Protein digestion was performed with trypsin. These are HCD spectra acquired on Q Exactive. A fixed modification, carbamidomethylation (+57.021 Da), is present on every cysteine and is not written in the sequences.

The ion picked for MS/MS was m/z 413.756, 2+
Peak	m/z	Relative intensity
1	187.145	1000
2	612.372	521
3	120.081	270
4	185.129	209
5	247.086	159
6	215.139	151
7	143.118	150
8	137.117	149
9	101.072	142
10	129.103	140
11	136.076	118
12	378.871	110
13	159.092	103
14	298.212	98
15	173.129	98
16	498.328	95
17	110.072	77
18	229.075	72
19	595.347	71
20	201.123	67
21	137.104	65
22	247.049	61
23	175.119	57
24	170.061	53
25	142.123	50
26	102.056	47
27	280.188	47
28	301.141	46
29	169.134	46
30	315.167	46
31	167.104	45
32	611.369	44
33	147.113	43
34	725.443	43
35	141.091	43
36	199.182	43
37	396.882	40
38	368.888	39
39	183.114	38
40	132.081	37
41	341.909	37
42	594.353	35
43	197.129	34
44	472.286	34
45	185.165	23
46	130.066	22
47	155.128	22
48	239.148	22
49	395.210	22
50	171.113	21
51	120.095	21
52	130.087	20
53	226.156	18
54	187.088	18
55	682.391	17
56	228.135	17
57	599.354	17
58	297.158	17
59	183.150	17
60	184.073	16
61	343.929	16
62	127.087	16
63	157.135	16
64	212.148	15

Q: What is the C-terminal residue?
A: Residue: arginine (R).

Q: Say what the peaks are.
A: SL-CO internal = 173.13, SL-H2O internal = 183.11, y1 = 185.13, a2 = 187.15, b2-H2O = 197.13, SL internal = 201.12, b2 = 215.14, LN internal = 228.14, LNS-H2O internal = 297.16, y2 = 298.21, LNS internal = 315.17, y4 = 498.33, y5-NH3 = 595.35, y5 = 612.37

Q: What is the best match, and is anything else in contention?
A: TLNSLLR(+10.01) - 0.99

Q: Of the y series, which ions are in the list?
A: y1, y2, y4 and y5.

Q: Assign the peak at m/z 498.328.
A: m/z 498.328 is y4: the last 4 residues (SLLR), charge 1+.

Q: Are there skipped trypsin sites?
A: The peptide contains none.